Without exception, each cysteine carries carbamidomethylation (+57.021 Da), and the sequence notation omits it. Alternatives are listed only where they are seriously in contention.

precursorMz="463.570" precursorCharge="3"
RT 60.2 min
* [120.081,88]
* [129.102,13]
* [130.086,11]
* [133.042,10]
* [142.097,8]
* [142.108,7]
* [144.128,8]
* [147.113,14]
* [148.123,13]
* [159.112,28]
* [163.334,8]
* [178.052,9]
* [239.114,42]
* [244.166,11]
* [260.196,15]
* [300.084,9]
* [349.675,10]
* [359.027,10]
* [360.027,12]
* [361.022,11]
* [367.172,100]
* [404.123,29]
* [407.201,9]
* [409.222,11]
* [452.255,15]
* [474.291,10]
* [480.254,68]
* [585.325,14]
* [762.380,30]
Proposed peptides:
* THQLFCQDVLK (0.99)
Chemical formula: C61H97N17O18S; Theoretical neutral mass: 1387.6918 Da; Bond coverage: 7 of 10; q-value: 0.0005; Species: Homo sapiens; Precursor neutral mass: 1387.688 Da
Fragment matches: Imm-F 120.081; y1-H2O 129.102; y1-NH3 130.086; Imm-C(cam) 133.042; y1 147.113; b2 239.114; y2 260.196; b3 367.172; internal CQD 404.123; y4 474.291; b4 480.254; y5-NH3 585.325; y6 762.380

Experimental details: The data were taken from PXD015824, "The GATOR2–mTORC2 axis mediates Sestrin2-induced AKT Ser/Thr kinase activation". The biological material was derived from Homo sapiens. Sample conditions: strain: HepG2; material: cell lysate; extract: anti-Flag pull-down; time: 24 h after adenovirus. Cleaved with trypsin. How were the spectra acquired? On Orbitrap Fusion, using HCD.